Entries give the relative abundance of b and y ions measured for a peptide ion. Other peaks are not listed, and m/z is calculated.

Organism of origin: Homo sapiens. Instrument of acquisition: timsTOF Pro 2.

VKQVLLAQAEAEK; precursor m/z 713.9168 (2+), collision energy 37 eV
547.272 23 y5
568.382 77 b5
675.331 100 y6
746.368 87 y7
752.503 23 b7
859.452 23 y8
880.561 26 b8
972.536 89 y9
1071.604 74 y10
1199.663 57 y11

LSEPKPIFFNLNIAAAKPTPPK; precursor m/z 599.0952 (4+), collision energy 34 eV
244.166 51 y2
341.218 51 y3
442.266 53 y4
539.319 22 y5
667.414 100 y6
738.451 20 y7
765.451 25 b7
880.525 43 y9
993.609 69 y10

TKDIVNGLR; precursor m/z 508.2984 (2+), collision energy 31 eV
230.150 55 b2
345.177 61 b3
345.224 64 y3
459.267 65 y4
558.336 79 y5
671.372 25 b6
671.420 74 y6
786.447 100 y7

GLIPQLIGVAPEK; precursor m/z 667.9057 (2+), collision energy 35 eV
276.155 7 y2
373.208 38 y3
381.250 9 b4
444.245 27 y4
509.308 9 b5
600.335 50 y6
622.392 46 b6
713.419 16 y7
735.476 16 b7
792.498 7 b8
826.503 7 y8
954.562 31 y9
1051.615 100 y10

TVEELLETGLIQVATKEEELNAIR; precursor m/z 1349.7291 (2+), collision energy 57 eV
572.293 84 b5
814.419 44 b7
844.452 84 y7
973.495 62 y8
1085.573 100 b10
1273.675 22 y11
1613.886 42 y14

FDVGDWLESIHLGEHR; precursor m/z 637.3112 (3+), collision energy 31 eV
312.178 43 y2
498.242 53 y4
595.817 53 y10^2+
611.326 27 y5
748.385 29 y6
774.881 26 y13^2+
824.416 100 y14^2+
881.929 80 y15^2+
948.501 55 y8
1077.544 12 y9

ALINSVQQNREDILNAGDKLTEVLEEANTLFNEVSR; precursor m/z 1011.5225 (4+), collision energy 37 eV
262.151 58 y2
361.219 31 y3
540.278 58 y9^2+
604.305 94 y5
741.389 56 b13^2+
751.373 71 y6
797.931 47 b14^2+
864.457 49 y7
890.471 26 b16^2+
965.505 78 y8
1046.550 31 y18^2+
1079.548 52 y9
1147.609 58 b21^2+
1212.130 100 b22^2+
1253.660 27 b11
1261.664 57 b23^2+
1318.206 61 b24^2+
1338.198 35 y24^2+
1368.687 48 b12
1382.727 56 b25^2+
1447.249 13 b26^2+
1482.767 27 b27^2+
1590.313 13 b29^2+

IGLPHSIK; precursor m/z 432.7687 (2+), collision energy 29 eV
347.229 100 y3
484.288 18 y4
518.309 20 b5
581.341 84 y5
605.341 28 b6
694.425 12 y6
751.446 16 y7

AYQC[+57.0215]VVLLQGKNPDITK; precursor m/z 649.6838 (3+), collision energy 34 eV
361.245 65 y3
363.166 37 b3
436.745 50 y8^2+
476.271 71 y4
523.197 41 b4
557.317 75 y10^2+
573.324 71 y5
613.859 74 y11^2+
622.265 91 b5
663.393 93 y12^2+
687.367 100 y6
687.864 56 b12^2+
712.927 35 y13^2+
736.390 43 b13^2+
792.943 87 y14^2+
834.418 32 b7
856.972 16 y15^2+
872.484 51 y8
1000.542 16 y9
1113.626 18 y10
1226.710 84 y11
1325.779 75 y12

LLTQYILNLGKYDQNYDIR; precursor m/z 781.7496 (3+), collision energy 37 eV
288.203 66 y2
328.223 31 b3
566.293 57 y4
619.345 31 b5
636.304 26 y10^2+
680.336 33 y5
692.846 11 y11^2+
749.868 83 y12^2+
806.410 40 y13^2+
808.395 11 y6
832.456 12 b14^2+
862.952 99 y14^2+
923.422 13 y7
944.484 56 y15^2+
1008.513 52 y16^2+
1059.037 26 y17^2+
1072.640 26 b9
1086.485 73 y8
1115.579 30 y18^2+
1271.601 100 y10
1384.686 11 y11
1498.729 11 y12
1611.812 26 y13

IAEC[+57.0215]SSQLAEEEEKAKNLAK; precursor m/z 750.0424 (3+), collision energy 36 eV
314.171 54 b3
331.234 9 y3
445.277 9 y4
474.202 21 b4
573.372 9 y5
580.320 51 y10^2+
644.409 34 y6
644.841 10 y11^2+
680.359 31 y12^2+
736.901 38 y13^2+
772.504 21 y7
800.931 36 y14^2+
844.447 44 y15^2+
887.963 79 y16^2+
889.408 10 b8
901.547 20 y8
959.447 66 b17^2+
960.445 18 b9
967.978 19 y17^2+
1030.589 38 y9
1032.499 100 y18^2+
1051.507 21 b19^2+
1068.018 80 y19^2+
1288.674 9 y11
1359.711 21 y12
1472.796 47 y13

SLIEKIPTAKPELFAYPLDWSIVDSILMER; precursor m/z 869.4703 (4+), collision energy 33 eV
314.207 17 b3
435.202 46 y3
443.250 36 b4
481.752 34 y8^2+
538.294 35 y9^2+
548.286 100 y4
571.345 8 b5
661.370 34 y5
684.429 18 b6
748.402 37 y6
781.482 64 b7
819.977 34 b15^2+
863.429 21 y7
882.529 38 b8
901.509 35 b16^2+
950.035 48 b17^2+
953.567 9 b9
962.498 31 y8
1006.577 22 b18^2+
1064.090 18 b19^2+
1075.582 30 y9
1157.130 16 b20^2+
1162.614 27 y10
1200.646 38 b21^2+
1307.757 8 b12
1463.720 19 y12

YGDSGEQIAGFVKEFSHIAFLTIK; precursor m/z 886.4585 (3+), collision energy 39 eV
336.119 49 b3
423.151 94 b4
480.173 56 b5
588.842 100 y10^2+
609.215 81 b6
692.434 14 y6
737.274 12 b7
805.518 26 y7
850.358 68 b8
868.990 31 y15^2+
904.509 27 y16^2+
942.577 12 y8
961.051 12 y17^2+
1025.080 14 y18^2+
1118.112 13 y20^2+
1125.485 35 b11
1161.628 13 y21^2+
1219.142 20 y22^2+
1305.720 39 y11
1433.815 29 y12

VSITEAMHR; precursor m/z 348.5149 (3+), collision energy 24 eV
312.178 100 y2
435.213 44 b8^2+
443.218 74 y3
514.255 49 y4
643.298 42 y5
744.346 65 y6